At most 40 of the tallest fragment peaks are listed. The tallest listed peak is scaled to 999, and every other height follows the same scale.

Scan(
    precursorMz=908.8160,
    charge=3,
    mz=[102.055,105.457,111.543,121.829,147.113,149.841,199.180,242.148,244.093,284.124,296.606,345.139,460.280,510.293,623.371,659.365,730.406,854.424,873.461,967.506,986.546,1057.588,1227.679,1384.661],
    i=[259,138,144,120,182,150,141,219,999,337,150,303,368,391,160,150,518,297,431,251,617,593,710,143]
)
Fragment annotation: 147.113 y1+ +K | 460.280 y4+ +ELA | 659.365 y6+ +QA | 730.406 y7+ +A | 873.461 y8+ +E(me) | 986.546 y9+ +I | 1057.588 y10+ +A | 1227.679 y12+ +GL | 244.093 b2+ +NE | 345.139 b3+ +T | 854.424 b8+ | 967.506 b9+ +I | 242.148 internal GLA | 284.124 internal PDA | 510.293 internal PDALL | 623.371 internal PDALLI | 102.055 Imm-E
Matches: {"NETPDALLIASGSEVGLAIE(me)AQAELAK": "40%"}

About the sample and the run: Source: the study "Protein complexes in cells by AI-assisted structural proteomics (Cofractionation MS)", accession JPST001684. The analysed material came from Bacillus subtilis subsp. subtilis str. 168. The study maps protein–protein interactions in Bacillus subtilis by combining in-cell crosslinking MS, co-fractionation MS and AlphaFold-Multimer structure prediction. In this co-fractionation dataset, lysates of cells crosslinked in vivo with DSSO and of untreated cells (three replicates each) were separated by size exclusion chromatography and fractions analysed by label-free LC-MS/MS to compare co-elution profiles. The sample: strain: 168. Digested with trypsin. Spectra from Q Exactive.